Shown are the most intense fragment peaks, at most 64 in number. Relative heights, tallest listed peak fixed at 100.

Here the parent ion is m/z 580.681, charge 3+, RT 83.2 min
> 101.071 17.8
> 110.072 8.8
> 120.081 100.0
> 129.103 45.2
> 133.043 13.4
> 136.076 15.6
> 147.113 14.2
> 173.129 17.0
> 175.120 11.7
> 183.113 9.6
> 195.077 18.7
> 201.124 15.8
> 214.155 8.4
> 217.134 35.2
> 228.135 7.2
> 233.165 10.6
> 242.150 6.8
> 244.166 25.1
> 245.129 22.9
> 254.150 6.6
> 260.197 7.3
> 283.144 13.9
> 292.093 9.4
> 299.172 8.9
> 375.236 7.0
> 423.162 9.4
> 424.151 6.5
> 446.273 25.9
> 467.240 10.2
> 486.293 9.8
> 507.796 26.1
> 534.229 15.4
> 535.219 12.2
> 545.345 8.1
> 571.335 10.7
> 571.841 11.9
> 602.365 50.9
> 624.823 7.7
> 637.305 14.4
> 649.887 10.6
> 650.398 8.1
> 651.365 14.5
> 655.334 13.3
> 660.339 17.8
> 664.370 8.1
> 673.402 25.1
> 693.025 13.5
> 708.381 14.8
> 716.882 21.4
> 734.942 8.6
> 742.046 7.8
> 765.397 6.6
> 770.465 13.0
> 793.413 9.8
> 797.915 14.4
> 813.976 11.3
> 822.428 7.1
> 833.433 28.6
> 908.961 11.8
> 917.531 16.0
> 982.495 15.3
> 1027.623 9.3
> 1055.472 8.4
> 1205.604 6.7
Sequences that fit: {"LSAGIASILENKLSVPK": 0.90}
Chemical formula: C78H138N20O24 | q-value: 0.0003 | Measured neutral mass: 1739.021 Da
Ion assignments: 129.103 y1-H2O+ | 147.113 y1+ | 173.129 a2+ | 183.113 b2-H2O+ | 201.124 b2+ | 244.166 y2+ | 254.150 b3-H2O+ | 649.887 y12++ | 734.942 y14++ | 770.465 y15++ | 813.976 y16++ | 1027.623 y9+
Probable second peptide in the scan: RFYLAGNQEQEFLK/3 at m/z 581.63, with 260.197 y2+ | 467.240 b3+ | 651.365 b5+ | 664.370 y5+ | 708.381 b6+ | 793.413 y6+ | 822.428 b7+

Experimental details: The sample: material: tempeh; extract: SDS lysate, S-Trap tryptic peptides. Proteins were subjected to digestion with trypsin. Acquisition details: instrument Orbitrap Exploris 480, fragmentation HCD.